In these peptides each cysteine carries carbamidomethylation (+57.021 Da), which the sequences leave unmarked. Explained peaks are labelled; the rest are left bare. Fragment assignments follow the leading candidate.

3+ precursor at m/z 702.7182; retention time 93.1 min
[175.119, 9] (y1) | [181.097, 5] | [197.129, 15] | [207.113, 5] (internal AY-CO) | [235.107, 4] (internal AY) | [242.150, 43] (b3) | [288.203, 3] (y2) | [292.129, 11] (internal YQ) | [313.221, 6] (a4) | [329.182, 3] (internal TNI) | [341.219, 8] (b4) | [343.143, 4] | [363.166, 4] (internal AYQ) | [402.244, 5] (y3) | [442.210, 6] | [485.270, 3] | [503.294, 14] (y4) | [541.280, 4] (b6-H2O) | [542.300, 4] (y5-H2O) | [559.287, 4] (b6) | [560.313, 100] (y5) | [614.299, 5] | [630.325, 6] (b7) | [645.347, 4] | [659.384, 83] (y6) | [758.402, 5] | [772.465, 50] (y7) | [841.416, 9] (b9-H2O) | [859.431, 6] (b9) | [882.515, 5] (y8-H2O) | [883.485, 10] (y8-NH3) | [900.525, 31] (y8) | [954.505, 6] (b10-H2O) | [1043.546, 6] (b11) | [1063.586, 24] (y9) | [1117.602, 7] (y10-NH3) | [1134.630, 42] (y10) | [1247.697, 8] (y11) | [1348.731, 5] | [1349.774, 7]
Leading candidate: AAVVSMAQTIAYQLVGTNIR (secure)
Mods: none; Error: +1.2 ppm; Explained intensity: 90%; Bond coverage: 15 of 19; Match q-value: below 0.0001; Protein: Uncharacterized protein (SMACR_04100, A0A8S8ZIG9); Residues: 206-225; Stretches of unproven order: A1-V3, S5-M6, Q8-T9

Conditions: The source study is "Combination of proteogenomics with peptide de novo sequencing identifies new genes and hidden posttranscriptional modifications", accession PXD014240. Organism of origin: Sordaria macrospora. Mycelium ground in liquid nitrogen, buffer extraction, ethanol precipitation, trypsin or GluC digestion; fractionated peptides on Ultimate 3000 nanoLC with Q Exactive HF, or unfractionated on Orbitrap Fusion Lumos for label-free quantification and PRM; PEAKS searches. Conditions of this sample: strain: R19027 (wild type); genotype: wild type; genome: PRJNA391581; material: mycelium; time: 7 days; medium: BMM liquid medium; method: trypsin digestion, pH 8. Cleavage enzyme: trypsin.